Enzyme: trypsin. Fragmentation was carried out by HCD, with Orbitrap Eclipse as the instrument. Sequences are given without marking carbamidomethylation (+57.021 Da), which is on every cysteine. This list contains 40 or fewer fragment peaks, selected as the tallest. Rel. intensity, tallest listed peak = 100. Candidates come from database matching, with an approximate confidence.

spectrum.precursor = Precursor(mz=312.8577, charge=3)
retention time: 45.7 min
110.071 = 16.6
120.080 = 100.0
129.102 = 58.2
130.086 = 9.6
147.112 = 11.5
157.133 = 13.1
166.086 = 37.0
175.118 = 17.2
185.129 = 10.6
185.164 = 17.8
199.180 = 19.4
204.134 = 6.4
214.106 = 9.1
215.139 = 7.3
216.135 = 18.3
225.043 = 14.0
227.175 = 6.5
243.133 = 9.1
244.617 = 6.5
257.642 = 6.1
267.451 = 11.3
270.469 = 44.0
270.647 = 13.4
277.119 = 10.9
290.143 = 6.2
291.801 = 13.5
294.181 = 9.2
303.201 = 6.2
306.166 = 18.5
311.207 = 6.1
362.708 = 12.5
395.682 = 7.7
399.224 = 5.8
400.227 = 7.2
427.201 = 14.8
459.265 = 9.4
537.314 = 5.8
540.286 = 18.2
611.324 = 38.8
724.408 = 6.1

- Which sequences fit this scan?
  VLLALHDR [secure]

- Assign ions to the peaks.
  110.071: imm. H | 175.118: y_1 | 185.164: a_2 | 214.106: y_3²⁺ | 270.647: y_4²⁺ | 290.143: y_2 | 306.166: y_5²⁺ | 362.708: y_6²⁺ | 427.201: y_3 | 540.286: y_4 | 611.324: y_5 | 724.408: y_6

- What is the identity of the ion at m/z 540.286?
  m/z: 540.286 | Ion: y_4 | Description: the last 4 residues (LHDR), charge 1+

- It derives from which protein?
  Set1/Ash2 histone methyltransferase complex subunit ASH2 (Ash2l, A0A9J7K455), residues 376 to 383 (shared; other genes: 2).

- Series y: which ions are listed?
  y1, y2, y3, y4, y5 and y6.

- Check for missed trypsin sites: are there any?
  None were missed.